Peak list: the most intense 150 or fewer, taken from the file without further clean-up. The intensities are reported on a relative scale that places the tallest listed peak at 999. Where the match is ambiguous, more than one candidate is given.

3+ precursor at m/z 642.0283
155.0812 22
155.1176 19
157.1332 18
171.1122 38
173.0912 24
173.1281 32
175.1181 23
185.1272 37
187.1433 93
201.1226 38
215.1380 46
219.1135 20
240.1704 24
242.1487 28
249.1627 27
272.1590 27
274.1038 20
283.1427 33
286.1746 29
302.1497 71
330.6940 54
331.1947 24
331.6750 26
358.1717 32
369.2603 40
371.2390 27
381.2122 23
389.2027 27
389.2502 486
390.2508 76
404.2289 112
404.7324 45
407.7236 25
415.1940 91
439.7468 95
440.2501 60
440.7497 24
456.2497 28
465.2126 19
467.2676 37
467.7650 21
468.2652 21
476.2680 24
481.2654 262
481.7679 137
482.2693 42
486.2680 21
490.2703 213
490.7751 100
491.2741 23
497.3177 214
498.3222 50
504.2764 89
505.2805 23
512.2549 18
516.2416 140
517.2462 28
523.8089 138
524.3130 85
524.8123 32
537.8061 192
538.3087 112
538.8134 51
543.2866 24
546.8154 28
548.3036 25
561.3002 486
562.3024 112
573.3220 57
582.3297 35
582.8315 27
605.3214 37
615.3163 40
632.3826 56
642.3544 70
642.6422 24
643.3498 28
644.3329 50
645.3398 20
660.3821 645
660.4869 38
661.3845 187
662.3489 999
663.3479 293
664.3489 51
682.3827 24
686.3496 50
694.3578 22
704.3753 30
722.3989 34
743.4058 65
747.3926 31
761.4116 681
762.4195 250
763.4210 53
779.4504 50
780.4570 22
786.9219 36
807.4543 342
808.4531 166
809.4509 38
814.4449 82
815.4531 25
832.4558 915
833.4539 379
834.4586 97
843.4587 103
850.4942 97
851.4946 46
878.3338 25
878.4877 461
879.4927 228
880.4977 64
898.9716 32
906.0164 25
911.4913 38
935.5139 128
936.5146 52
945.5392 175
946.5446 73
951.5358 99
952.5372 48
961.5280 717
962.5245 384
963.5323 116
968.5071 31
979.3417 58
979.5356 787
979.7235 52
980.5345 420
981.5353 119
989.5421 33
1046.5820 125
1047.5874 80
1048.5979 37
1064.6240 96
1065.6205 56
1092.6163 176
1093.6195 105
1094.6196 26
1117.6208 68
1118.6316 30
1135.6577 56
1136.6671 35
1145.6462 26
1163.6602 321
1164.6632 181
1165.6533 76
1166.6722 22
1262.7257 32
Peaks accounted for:
mz,ion
389.2502,y2 +K[GG]K
504.2764,y3 +D
561.3002,y4 +G
662.3489,y5 +T
331.6750,y5^2
761.4116,y6 +V
381.2122,y6^2
832.4558,y7 +A
945.5392,y8 +I
1046.5820,y9 +T
1117.6208,y10 +A
369.2603,b3 +RVI
497.3177,b4 +Q
249.1627,b4^2
660.3821,b5 +Y
330.6940,b5^2
807.4543,b6 +F
404.2289,b6^2
878.4877,b7 +A
439.7468,b7^2
979.5356,b8 +T
490.2703,b8^2
1092.6163,b9 +I
546.8154,b9^2
1163.6602,b10 +A
582.3297,b10^2
1262.7257,b11 +V
682.3827,b12^2 +T
371.2390,y2-H2O
486.2680,y3-H2O
543.2866,y4-H2O
644.3329,y5-H2O
743.4058,y6-H2O
814.4449,y7-H2O
407.7236,y7-H2O^2
961.5280,b8-H2O
481.2654,b8-H2O^2
537.8061,b9-H2O^2
1145.6462,b10-H2O
573.3220,b10-H2O^2
632.3826,a5
779.4504,a6
850.4942,a7
951.5358,a8
1064.6240,a9
1135.6577,a10
155.0812,internal AT-H2O
157.1332,internal IA-CO
171.1122,internal AV
173.0912,internal AT
173.1281,internal VT-CO
185.1272,internal IA
187.1433,internal TI-CO
201.1226,internal VT
215.1380,internal TI
219.1135,internal FA
242.1487,internal IQ
272.1590,internal AVT
274.1038,internal TGD
286.1746,internal ATI
358.1717,internal DK[GG]
415.1940,internal GDK[GG]
516.2416,internal TGDK[GG]
331.1947,b5^2 isotope
390.2508,y2 isotope
404.7324,b6^2 isotope
440.2501,b7^2 isotope
440.7497,b7^2 2nd isotope
481.7679,b8-H2O^2 isotope
482.2693,b8-H2O^2 2nd isotope
490.7751,b8^2 isotope
491.2741,b8^2 2nd isotope
498.3222,b4 isotope
505.2805,y3 isotope
517.2462,internal TGDK[GG] isotope
538.3087,b9-H2O^2 isotope
538.8134,b9-H2O^2 2nd isotope
562.3024,y4 isotope
582.8315,b10^2 isotope
645.3398,y5-H2O isotope
661.3845,b5 isotope
663.3479,y5 isotope
664.3489,y5 2nd isotope
762.4195,y6 isotope
763.4210,y6 2nd isotope
780.4570,a6 isotope
808.4531,b6 isotope
809.4509,b6 2nd isotope
815.4531,y7-H2O isotope
833.4539,y7 isotope
834.4586,y7 2nd isotope
851.4946,a7 isotope
879.4927,b7 isotope
880.4977,b7 2nd isotope
946.5446,y8 isotope
952.5372,a8 isotope
962.5245,b8-H2O isotope
963.5323,b8-H2O 2nd isotope
980.5345,b8 isotope
981.5353,b8 2nd isotope
1047.5874,y9 isotope
1048.5979,y9 2nd isotope
1065.6205,a9 isotope
1093.6195,b9 isotope
1094.6196,b9 2nd isotope
1118.6316,y10 isotope
1136.6671,a10 isotope
1164.6632,b10 isotope
Assignment: RVIQYFATIAVTGDK[GG]K
Chance of being right: 99%
Alternatives: none
Calculated monoisotopic mass: 1923.0578 Da | Precursor mass error: +2.7 ppm | Explained intensity: 89% | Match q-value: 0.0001 | Observed mass: 1923.063 Da | Order not shown by the fragments: R1-I3, K15-K16

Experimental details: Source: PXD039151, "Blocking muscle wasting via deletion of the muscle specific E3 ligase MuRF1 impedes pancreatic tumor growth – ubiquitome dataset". Sample: Mus musculus. Sample details: material: tibialis anterior muscle (pooled); extract: diGly (K-ε-GG) ubiquitin remnant peptide enrichment. Protein digestion was performed with trypsin. Tandem mass spectra were obtained on Orbitrap Fusion Lumos by means of HCD fragmentation.